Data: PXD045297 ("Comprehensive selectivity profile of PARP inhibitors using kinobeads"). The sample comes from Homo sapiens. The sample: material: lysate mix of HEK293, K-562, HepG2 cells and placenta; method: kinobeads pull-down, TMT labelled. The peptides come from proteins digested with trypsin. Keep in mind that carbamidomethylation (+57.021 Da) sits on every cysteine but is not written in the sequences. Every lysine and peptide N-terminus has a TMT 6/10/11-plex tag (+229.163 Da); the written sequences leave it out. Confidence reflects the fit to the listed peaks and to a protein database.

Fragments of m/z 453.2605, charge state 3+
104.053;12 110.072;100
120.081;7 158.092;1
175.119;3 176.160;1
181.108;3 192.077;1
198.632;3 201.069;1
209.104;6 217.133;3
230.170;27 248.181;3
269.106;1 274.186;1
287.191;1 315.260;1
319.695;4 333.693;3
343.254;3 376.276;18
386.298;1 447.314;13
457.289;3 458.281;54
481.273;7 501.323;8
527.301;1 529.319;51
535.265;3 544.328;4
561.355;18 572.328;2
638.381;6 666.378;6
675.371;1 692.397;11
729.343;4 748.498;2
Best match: LDAHMNAK
Conf.: 0.99
Next best: none found
PTMs: only the fixed ones; Mass error: +0.5 ppm; Matched intensity: 87%; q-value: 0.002; Observed mass: 1356.760 Da; Stretches of unproven order: none
Peak identities:
104.053: M immonium
110.072: H immonium
181.108: internal AH-CO
209.104: internal AH
230.170: whole tag
269.106: internal HM
315.260: a1
333.693: b4²⁺
343.254: b1
376.276: y1
447.314: y2
458.281: b2
501.323: a3
529.319: b3
544.328: y3-NH3
561.355: y3
638.381: a4
666.378: b4
675.371: y4-NH3
692.397: y4